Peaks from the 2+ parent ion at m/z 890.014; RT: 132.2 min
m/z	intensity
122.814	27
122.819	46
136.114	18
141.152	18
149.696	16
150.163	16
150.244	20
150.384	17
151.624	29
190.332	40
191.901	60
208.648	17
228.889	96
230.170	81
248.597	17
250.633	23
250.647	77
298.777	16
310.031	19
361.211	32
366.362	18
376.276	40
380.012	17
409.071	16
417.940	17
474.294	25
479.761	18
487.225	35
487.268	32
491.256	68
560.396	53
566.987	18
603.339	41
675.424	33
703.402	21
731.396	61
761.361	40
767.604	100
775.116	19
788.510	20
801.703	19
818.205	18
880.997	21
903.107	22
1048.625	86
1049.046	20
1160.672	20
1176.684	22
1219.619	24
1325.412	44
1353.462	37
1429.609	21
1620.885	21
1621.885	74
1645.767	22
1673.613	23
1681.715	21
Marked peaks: y7 at 1048.625 | intact tag at 230.170 | b4 at 731.396 | y3 at 560.396 | b3 at 603.339 | y1 at 376.276 | y4 at 675.424 | b1 at 361.211 | b2 at 474.294 | b8 at 1219.619 | y8 at 1176.684 | prec-H2O^2+ at 880.997 | a4 at 703.402 | y5 at 788.510
Potential peptides:
1. [TMT6plex]-MLEQPYLDLAK[TMT6plex] | high
Formula: C76[13C]8H137N15[15N]2O22S | Monoisotopic mass: 1778.0054 Da | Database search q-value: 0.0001 | Protein match: Thymidylate synthase (thyA, A0AAC9LVN5)

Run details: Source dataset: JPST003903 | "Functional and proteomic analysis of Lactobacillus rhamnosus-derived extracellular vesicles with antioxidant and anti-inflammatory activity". Source organism: Lacticaseibacillus rhamnosus. The sample: strain: BS-Pro-8 (KCTC 15876BP); material: bacterial vesicles (extracellular vesicles and cell-derived vesicles, pooled); method: TMT 6-plex, nano-LC C18, Orbitrap Exploris 480; tmt channels: extracellular vesicles and cell-derived vesicles. The protein sample was treated with trypsin for digestion. Method used for fragmentation: HCD.